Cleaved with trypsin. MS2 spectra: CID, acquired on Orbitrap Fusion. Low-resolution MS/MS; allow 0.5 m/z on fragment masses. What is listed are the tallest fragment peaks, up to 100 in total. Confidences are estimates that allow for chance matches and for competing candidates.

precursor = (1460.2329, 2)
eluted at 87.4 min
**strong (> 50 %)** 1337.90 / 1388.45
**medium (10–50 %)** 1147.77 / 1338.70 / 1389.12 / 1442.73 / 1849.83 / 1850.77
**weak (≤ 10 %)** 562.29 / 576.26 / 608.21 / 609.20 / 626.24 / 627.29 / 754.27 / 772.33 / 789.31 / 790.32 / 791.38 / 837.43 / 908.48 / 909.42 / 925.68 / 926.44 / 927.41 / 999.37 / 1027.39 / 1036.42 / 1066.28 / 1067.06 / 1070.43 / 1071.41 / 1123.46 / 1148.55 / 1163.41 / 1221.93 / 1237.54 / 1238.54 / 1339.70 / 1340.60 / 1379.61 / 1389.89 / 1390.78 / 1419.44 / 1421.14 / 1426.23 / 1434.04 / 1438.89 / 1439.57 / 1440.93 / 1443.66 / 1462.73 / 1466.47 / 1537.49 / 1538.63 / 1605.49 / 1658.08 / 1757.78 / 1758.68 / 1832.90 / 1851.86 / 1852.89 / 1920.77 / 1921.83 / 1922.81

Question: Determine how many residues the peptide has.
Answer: 28 residues in total.

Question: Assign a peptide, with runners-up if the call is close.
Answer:
- (carb)-TTPPSVYPLAPGSAAQTNSM(ox)VTLGC(cam)LVK, strong, 85%

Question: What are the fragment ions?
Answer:
576.26	y5
608.21	b6-18
626.24	b6
789.31	b7
1066.28	y21^2
1070.43	b10
1071.41	b10 M+1
1147.77	y22^2
1337.90	y26^2
1388.45	y27^2
1849.83	y18
1850.77	y18 M+1
1920.77	y19